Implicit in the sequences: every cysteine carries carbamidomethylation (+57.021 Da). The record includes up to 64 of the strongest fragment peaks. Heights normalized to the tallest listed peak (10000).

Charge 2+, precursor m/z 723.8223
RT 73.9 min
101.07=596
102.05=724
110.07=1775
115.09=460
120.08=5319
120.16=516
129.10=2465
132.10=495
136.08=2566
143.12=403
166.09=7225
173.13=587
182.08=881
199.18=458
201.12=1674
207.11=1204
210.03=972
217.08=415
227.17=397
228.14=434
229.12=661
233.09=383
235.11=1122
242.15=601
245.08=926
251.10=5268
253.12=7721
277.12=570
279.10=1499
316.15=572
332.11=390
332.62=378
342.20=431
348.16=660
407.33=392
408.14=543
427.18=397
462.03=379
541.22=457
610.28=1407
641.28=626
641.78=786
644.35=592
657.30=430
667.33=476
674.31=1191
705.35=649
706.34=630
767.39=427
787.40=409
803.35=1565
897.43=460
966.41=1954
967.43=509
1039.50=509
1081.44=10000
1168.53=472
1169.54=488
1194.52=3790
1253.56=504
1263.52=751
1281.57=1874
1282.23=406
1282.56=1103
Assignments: 166.09 (y(1) +F) | 253.12 (y(2) +S) | 1039.50 (y(9)) | 279.10 (b(2) +DY) | 408.14 (b(3) +E) | 966.41 (b(8)) | 1081.44 (b(9) +D) | 541.22 (b(9)²⁺) | 1194.52 (b(10) +L) | 1281.57 (b(11) +S) | 641.28 (b(11)²⁺) | 235.11 (y(2)-H2O) | 657.30 (y(11)-H2O²⁺) | 251.10 (a(2)) | 1253.56 (a(11)) | 173.13 (int(LS-CO)) | 201.12 (int(LS)) | 217.08 (int(ED-CO)) | 229.12 (int(DL)) | 245.08 (int(ED)) | 316.15 (int(DLS)) | 102.05 (imm E) | 120.08 (imm F) | 136.08 (imm Y) | 641.78 (b(11)²⁺ M+1)
Top hit: DYEARTTEDLSF
Probability correct: 99%
Lower-ranked matches: none found
Mods: none
Chemical formula: C62H91N15O25
Monoisotopic mass: 1445.6311 Da
Explained intensity: 68%
Source protein: Tyrosine-protein kinase Yes (YES1, P07947)
Taxon: Homo sapiens
Order not shown by the fragments: D1-Y2, A4-E8

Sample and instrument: The sample was sourced from Homo sapiens. Sarkosyl-insoluble filaments were extracted from cortex of individuals with FTLD-TDP Type C and analysed by chymotryptic peptide mass spectrometry. The aim was to identify the proteins that make up the filaments, including ANXA11 together with TDP-43. Runs are STAGE-tip peptide fractions from two individuals. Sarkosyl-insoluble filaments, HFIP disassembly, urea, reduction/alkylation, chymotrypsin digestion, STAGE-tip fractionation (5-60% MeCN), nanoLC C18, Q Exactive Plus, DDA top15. Sample conditions: material: prefrontal cortex, sarkosyl-insoluble filament extract; clinical group: FTLD-TDP type C; extract: sarkosyl-insoluble, chymotrypsin digest; fraction: 1. The proteins were cleaved with chymotrypsin. Acquisition: HCD on Q Exactive Plus.